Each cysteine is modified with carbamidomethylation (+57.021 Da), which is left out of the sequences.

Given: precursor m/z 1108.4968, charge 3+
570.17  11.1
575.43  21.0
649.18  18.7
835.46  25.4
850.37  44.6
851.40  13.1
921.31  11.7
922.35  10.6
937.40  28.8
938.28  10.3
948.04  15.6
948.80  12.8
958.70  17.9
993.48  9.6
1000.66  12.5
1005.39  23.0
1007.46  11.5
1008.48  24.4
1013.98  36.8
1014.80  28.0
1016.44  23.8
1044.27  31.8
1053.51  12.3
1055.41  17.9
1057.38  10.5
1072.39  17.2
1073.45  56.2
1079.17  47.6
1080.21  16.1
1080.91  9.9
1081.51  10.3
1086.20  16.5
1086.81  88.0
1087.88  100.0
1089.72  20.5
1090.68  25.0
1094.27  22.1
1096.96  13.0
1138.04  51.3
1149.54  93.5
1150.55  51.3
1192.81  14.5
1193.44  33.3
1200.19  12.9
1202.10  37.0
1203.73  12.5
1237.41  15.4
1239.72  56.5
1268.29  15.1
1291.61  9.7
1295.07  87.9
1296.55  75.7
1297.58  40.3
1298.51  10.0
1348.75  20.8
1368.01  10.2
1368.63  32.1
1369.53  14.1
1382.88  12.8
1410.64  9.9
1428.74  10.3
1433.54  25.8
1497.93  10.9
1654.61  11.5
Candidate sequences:
  EAEEEFWQN[Deamidated]QHPQPYIFPDSPGGTSFER (45%)
  EAEEEFWQNQ[Deamidated]HPQPYIFPDSPGGTSFER (30%)
  EAEEEFWQNQHPQ[Deamidated]PYIFPDSPGGTSFER (10%)
Source protein: NADH dehydrogenase [ubiquinone] 1 beta subcomplex subunit 9 (Ndufb9, Q9CQJ8); Location: 66-93; Observed mass: 3322.469 Da
Peak labels for the leading candidate: 1087.88 (b17++), 1149.54 (y11), 1295.07 (y22++), 1296.55 (y12), 1138.04 (y20++), 1150.55 (y11 M+1), 1079.17 (b17-H2O++), 850.37 (y8), 1297.58 (y12 M+1), 1202.10 (y21++), 1368.63 (y23++), 937.40 (y9), 1433.54 (y24++), 835.46 (y15++), 1016.44 (y18++), 1005.39 (b16-H2O++), 575.43 (y11++), 948.04 (y17++), 1237.41 (b20++), 851.40 (y8 M+1), 921.31 (b7), 1654.61 (b13), 570.17 (b5-H2O), 1497.93 (y25++), 938.28 (y9 M+1), 1080.91 (y19++)

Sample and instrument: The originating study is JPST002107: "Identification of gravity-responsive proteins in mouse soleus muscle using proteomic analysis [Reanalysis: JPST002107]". The sample originates from Mus musculus. The proteins had been digested by trypsin. These are CID spectra acquired on LTQ Orbitrap Elite. The fragment scans are low resolution (about ±0.5 m/z).